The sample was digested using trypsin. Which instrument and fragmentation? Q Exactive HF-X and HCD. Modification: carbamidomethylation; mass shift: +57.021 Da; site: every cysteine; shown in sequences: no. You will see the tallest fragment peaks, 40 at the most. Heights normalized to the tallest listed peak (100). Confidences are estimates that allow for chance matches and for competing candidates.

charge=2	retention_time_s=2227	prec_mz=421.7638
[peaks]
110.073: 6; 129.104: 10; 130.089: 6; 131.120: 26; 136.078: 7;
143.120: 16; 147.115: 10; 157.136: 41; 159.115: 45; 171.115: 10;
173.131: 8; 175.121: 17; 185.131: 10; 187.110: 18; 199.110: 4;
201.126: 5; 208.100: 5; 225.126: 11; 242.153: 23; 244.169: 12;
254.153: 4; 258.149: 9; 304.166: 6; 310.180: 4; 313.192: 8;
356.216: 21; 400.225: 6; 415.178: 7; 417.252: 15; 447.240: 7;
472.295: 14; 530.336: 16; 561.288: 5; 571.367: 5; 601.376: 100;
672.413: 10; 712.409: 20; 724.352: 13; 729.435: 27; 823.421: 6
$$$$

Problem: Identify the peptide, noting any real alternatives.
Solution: IQAILER
Certainty: 99%

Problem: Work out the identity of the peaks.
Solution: y1 (175.121), b2-17 (225.126), b2 (242.153), y2 (304.166), b3 (313.192), y6-18^2 (356.216), y3-17 (400.225), y3 (417.252), y4 (530.336), y5 (601.376), y6-17 (712.409), y6 (729.435)
Probably co-isolated: ALSVAVYNHYK [z=3] - y1 (147.115), b2 (185.131), y2 (310.180), y3 (447.240), y4 (561.288), y5 (724.352), y6 (823.421)